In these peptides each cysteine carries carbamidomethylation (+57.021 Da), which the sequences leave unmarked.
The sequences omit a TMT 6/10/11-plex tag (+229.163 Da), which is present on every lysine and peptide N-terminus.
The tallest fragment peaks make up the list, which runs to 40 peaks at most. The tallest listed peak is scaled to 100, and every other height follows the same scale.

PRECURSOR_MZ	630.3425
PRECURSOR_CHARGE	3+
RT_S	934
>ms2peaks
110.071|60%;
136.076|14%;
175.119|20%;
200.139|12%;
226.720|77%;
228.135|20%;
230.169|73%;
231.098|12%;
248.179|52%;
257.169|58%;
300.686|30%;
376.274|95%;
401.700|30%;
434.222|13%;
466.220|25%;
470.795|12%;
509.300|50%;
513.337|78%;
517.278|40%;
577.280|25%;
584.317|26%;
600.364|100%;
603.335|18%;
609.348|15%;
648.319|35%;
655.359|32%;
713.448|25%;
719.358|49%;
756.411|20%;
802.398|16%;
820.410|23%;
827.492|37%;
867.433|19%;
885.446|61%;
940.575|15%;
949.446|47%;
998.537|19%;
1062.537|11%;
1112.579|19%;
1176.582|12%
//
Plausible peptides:
1. M(ox)AEAATELNLSHK, probability 99%
Calculated monoisotopic mass: 1888.0130 Da
Precursor error: -3.9 ppm
Explained intensity: 73%
Cleavages seen: 10 of 12
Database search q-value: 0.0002
Residues the ladder does not order: M1-E3
Labelled peaks: H immonium (110.071) | int LN-CO (200.139) | int LN (228.135) | cleaved tag (230.169) | int TE (231.098) | y2^2+ (257.169) | y3^2+ (300.686) | y1 (376.274) | y6^2+ (470.795) | y2 (513.337) | b3 (577.280) | b4-CH4SO (584.317) | y3 (600.364) | b4 (648.319) | b5-CH4SO (655.359) | y4 (713.448) | b5 (719.358) | b6-CH4SO (756.411) | b6-H2O (802.398) | b6 (820.410) | y5 (827.492) | b7-CH4SO (885.446) | y6 (940.575) | b7 (949.446) | b8-CH4SO (998.537) | b8 (1062.537) | b9-CH4SO (1112.579) | b9 (1176.582)

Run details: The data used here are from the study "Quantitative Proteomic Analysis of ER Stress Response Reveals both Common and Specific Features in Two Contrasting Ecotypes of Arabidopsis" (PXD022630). Sample origin: Arabidopsis thaliana. Sample conditions: material: whole seedlings. Protease for the digest: trypsin. Mass spectrometer Q Exactive, fragmentation HCD.